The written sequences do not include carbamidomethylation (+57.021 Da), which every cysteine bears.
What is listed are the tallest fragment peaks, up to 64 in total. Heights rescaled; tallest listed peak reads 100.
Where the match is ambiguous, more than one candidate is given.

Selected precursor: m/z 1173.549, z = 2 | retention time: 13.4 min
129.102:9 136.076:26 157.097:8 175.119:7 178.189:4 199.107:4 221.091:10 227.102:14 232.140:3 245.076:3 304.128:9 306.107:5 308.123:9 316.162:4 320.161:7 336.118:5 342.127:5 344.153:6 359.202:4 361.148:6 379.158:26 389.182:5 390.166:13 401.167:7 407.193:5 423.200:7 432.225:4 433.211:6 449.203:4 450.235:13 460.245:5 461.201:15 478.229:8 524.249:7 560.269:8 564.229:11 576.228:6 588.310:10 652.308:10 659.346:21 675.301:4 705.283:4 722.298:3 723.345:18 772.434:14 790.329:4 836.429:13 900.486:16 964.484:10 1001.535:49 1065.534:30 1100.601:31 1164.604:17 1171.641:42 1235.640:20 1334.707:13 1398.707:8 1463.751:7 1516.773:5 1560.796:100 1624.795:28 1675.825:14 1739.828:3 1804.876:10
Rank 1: ASYGVEDPEYAVTQLAQTTM(+15.99)R - very strong, 99%
Formula: C100H156N26O37S; Calculated mass: 2345.0845 Da; Bonds covered: 15 of 20; Neutral mass: 2345.083 Da; Order not fixed by the main ion series: A1-G4, P8-E9, T19-M20
Peaks accounted for: 136.076: Y immonium, 175.119: y1, 304.128: b3-H2O, 308.123: int(SYG), 320.161: int(YGV), 342.127: int(EDP), 359.202: y3-CH4SO, 361.148: b4-H2O, 379.158: b4, 390.166: int(PEY), 401.167: int(GVED), 407.193: int(SYGV), 423.200: y3, 449.203: int(YGVE), 450.235: a5, 461.201: int(PEYA), 478.229: b5, 524.249: y4, 560.269: int(PEYAV), 588.310: y5-CH4SO, 652.308: y5, 659.346: y6-CH4SO, 722.298: b7, 723.345: y6, 772.434: y7-CH4SO, 836.429: y7, 900.486: y8-CH4SO, 964.484: y8, 1001.535: y9-CH4SO, 1065.534: y9, 1100.601: y10-CH4SO, 1164.604: y10, 1171.641: y11-CH4SO, 1235.640: y11, 1334.707: y12-CH4SO, 1398.707: y12, 1463.751: y13-CH4SO, 1560.796: y14-CH4SO, 1624.795: y14, 1675.825: y15-CH4SO, 1739.828: y15, 1804.876: y16-CH4SO

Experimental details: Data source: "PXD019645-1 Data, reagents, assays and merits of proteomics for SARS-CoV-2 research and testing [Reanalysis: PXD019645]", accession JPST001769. Protease used: trypsin. Spectra from Orbitrap Fusion Lumos.